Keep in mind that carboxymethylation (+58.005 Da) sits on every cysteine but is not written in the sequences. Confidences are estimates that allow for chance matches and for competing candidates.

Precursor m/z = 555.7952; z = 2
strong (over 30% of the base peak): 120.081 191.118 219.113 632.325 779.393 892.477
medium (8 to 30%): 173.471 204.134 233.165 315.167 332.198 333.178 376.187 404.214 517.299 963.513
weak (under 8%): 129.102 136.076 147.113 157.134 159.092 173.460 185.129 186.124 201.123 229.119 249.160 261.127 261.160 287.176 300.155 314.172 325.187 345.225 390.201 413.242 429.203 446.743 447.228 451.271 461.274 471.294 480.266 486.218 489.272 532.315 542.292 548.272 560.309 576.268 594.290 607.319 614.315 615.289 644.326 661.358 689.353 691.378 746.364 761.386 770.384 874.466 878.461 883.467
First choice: FALFDLAEGK (prob. 99%)
Monoisotopic mass: 1109.5757 Da
Share of listed intensity explained: 89%
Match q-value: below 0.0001
Measured neutral mass: 1109.576 Da
Order not fixed by the main ion series: none
Fragment assignments:
mz,ion
120.081,immonium F
129.102,y1-H2O
147.113,y1
157.134,int. AL-CO
185.129,int. AL
186.124,y2-H2O
191.118,a2
201.123,int. DL-CO
204.134,y2
219.113,b2
229.119,int. DL
233.165,int. LF-CO
261.160,int. LF
300.155,int. DLA
314.172,int. LAE
315.167,y3-H2O
332.198,b3
333.178,y3
376.187,int. LFD
390.201,y7 2+
404.214,y4
446.743,y8 2+
489.272,int. LFDL
517.299,y5
594.290,b5
614.315,y6-H2O
632.325,y6
761.386,y7-H2O
779.393,y7
874.466,y8-H2O
892.477,y8
963.513,y9

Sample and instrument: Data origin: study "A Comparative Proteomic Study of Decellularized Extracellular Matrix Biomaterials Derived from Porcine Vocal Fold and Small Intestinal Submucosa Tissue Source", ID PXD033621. The material is from Sus scrofa. Sample details: material: vocal fold; treatment: native (not decellularized). Proteolysis was carried out with trypsin. Recorded on Orbitrap Fusion.